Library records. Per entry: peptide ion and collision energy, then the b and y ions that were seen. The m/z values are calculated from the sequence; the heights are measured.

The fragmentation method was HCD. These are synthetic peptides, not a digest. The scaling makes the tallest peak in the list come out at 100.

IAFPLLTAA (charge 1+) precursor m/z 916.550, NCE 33
161.092 11 y(2)
185.128 27 b(2)
332.197 27 b(3)
375.224 9 y(4)
429.250 66 b(4)
542.334 76 b(5)
585.361 100 y(6)
655.418 31 b(6)
732.429 21 y(7)
756.465 10 b(7)

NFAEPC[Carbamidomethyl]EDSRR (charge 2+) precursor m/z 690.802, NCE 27
175.119 17 y(1)
262.119 33 b(2)
333.156 25 b(3)
418.252 31 y(3)
460.206 100 y(7)^2
462.198 17 b(4)
524.727 9 y(8)^2
533.279 7 y(4)
560.246 20 y(9)^2
633.780 14 y(10)^2
662.322 3 y(5)
822.352 1 y(6)
848.324 2 b(7)
919.405 23 y(7)
963.351 7 b(8)
1048.448 5 y(8)
1119.485 5 y(9)
1206.484 9 b(10)

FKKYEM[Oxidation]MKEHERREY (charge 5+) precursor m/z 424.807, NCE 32
182.081 67 y(1)
276.171 13 b(2)
284.168 5 b(4)^2
297.147 13 y(6)^3
312.167 23 y(4)^2
340.162 7 y(7)^3
348.689 5 b(5)^2
376.688 18 y(5)^2
382.860 5 y(8)^3
404.266 3 b(3)
411.200 5 b(9)^3
422.207 11 b(6)^2
426.540 13 y(9)^3
445.217 100 y(6)^2
467.225 5 y(3)
475.552 15 y(10)^3
509.739 90 y(7)^2
518.566 13 y(11)^3
551.934 18 b(12)^3
572.920 31 y(12)^3
573.786 46 y(8)^2
603.968 7 b(13)^3
615.619 26 y(13)^3
616.296 13 b(9)^2
623.326 3 y(4)
639.306 25 y(9)^2
712.824 10 y(10)^2
777.345 13 y(11)^2
827.397 15 b(12)^2
858.877 7 y(12)^2

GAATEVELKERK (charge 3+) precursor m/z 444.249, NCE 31
129.066 44 b(2)
147.113 7 y(1)
200.103 9 b(3)
301.151 2 b(4)
303.214 10 y(2)
337.221 10 y(5)^2
401.743 6 y(6)^2
432.257 16 y(3)
451.277 33 y(7)^2
515.798 34 y(8)^2
560.352 19 y(4)
566.322 100 y(9)^2
601.841 60 y(10)^2
673.436 19 y(5)
802.478 26 y(6)
901.547 16 y(7)
1030.589 6 y(8)
1131.637 2 y(9)

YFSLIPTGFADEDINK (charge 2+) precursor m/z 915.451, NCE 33
147.113 2 y(1)
261.156 6 y(2)
311.139 29 b(2)
374.240 3 y(3)
398.171 35 b(3)
489.267 6 y(4)
511.255 12 b(4)
603.786 7 y(11)^2
618.309 10 y(5)
624.339 3 b(5)
660.328 2 y(12)^2
733.336 5 y(6)
804.373 7 y(7)
951.442 2 y(8)
1008.463 10 y(9)
1109.511 5 y(10)
1206.564 100 y(11)
1319.648 7 y(12)
1432.732 1 y(13)
1519.764 2 y(14)

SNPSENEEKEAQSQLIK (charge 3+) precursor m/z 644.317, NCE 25
147.113 1 y(1)
202.082 24 b(2)
587.327 2 y(10)^2
588.372 2 y(5)
708.870 5 y(12)^2
716.430 2 y(6)
773.391 5 y(13)^2
787.467 2 y(7)
816.907 10 y(14)^2
865.434 100 y(15)^2
916.510 1 y(8)

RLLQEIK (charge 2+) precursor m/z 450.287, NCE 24
147.113 39 y(1)
256.171 5 b(4)^2
260.197 62 y(2)
270.192 1 b(2)
320.692 9 b(5)^2
383.277 5 b(3)
389.239 2 y(3)
511.335 13 b(4)
517.298 1 y(4)
630.382 1 y(5)
640.378 100 b(5)
743.466 1 y(6)
753.462 35 b(6)

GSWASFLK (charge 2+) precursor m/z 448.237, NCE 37
145.061 23 b(2)
147.113 63 y(1)
260.197 60 y(2)
331.140 2 b(3)
407.265 26 y(3)
494.297 48 y(4)
565.334 100 y(5)
751.414 16 y(6)

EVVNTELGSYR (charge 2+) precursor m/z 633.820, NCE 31
175.119 8 y(1)
229.118 67 b(2)
328.187 8 b(3)
338.182 6 y(2)
413.209 1 y(7)^2
425.214 9 y(3)
442.230 2 b(4)
482.236 56 y(4)
543.277 2 b(5)
595.320 60 y(5)
724.362 46 y(6)
825.410 60 y(7)
939.453 100 y(8)
1038.521 70 y(9)

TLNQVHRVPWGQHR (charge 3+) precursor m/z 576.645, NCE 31
175.119 14 y(1)
215.139 17 b(2)
312.178 1 y(2)
329.182 3 b(3)
390.699 11 y(6)^2
425.238 12 b(7)^2
440.236 2 y(3)
457.241 4 b(4)
474.772 7 b(8)^2
497.258 7 y(4)
518.283 13 y(8)^2
556.309 2 b(5)
586.813 44 y(9)^2
636.347 30 y(10)^2
683.337 6 y(5)
693.368 2 b(6)
700.376 25 y(11)^2
757.398 100 y(12)^2
777.408 1 b(13)^2
780.390 26 y(6)
813.940 5 y(13)^2
849.469 2 b(7)
879.458 4 y(7)
948.537 3 b(8)

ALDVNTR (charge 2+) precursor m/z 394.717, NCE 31
175.119 16 y(1)
185.128 13 b(2)
276.167 3 y(2)
300.155 6 b(3)
390.210 12 y(3)
489.278 35 y(4)
604.305 100 y(5)
717.389 5 y(6)

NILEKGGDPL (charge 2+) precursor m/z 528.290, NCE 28
228.134 38 b(2)
229.155 27 y(2)
341.218 7 b(3)
344.182 1 y(3)
414.727 2 y(8)^2
458.225 1 y(5)
462.743 1 b(9)^2
470.261 2 b(4)
471.269 1 y(9)^2
586.320 12 y(6)
715.362 26 y(7)
827.426 16 b(8)
828.446 100 y(8)

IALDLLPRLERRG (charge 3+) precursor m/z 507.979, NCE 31
185.128 28 b(2)
194.624 3 y(3)^2
232.140 1 y(2)
388.242 3 y(3)
413.239 3 b(4)
442.265 7 y(7)^2
498.807 6 y(8)^2
555.349 31 y(9)^2
612.862 39 y(10)^2
669.404 100 y(11)^2
704.923 99 y(12)^2

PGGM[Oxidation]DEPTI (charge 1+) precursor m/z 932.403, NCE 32
155.081 8 b(2)
212.103 21 b(3)
233.150 18 y(2)
330.202 69 y(3)
359.138 100 b(4)
459.245 8 y(4)
474.165 100 b(5)
603.208 76 b(6)
700.261 4 b(7)
778.329 3 y(7)
801.308 10 b(8)